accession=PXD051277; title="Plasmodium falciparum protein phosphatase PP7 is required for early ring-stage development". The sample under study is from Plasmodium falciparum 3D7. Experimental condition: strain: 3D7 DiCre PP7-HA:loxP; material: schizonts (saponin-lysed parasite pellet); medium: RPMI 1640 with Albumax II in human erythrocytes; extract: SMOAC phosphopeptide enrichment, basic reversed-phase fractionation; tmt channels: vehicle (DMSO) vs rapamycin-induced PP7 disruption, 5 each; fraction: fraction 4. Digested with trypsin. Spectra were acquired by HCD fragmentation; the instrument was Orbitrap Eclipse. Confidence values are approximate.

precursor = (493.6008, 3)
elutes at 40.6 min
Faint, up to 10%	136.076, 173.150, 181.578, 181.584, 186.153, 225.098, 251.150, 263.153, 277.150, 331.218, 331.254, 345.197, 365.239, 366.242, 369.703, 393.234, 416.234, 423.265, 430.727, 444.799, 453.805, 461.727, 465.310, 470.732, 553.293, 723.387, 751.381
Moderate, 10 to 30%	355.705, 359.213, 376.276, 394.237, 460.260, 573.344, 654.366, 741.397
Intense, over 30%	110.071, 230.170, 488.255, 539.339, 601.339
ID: [+229.1629]-EELHSDYK[+229.1629], probability 0.99
PTMs: a TMT 6/10/11-plex tag on the N-terminus and a TMT 6/10/11-plex tag on K8 | Error: -0.9 ppm | Bond coverage: 7 of 7 | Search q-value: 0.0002 | Protein match: Erythrocyte binding antigen-175 (PF3D7_0731500, Q8IBE8) | Organism: Plasmodium falciparum
Marked peaks: 110.071 -> Imm-H | 136.076 -> Imm-Y | 225.098 -> internal HS | 230.170 -> intact tag | 251.150 -> internal LH | 331.218 -> a1 | 359.213 -> b1 | 369.703 -> b4++ | 376.276 -> y1 | 430.727 -> y5-H2O++ | 460.260 -> a2 | 461.727 -> b6-H2O++ | 470.732 -> b6++ | 488.255 -> b2 | 539.339 -> y2 | 573.344 -> a3 | 601.339 -> b3 | 654.366 -> y3 | 723.387 -> y4-H2O | 741.397 -> y4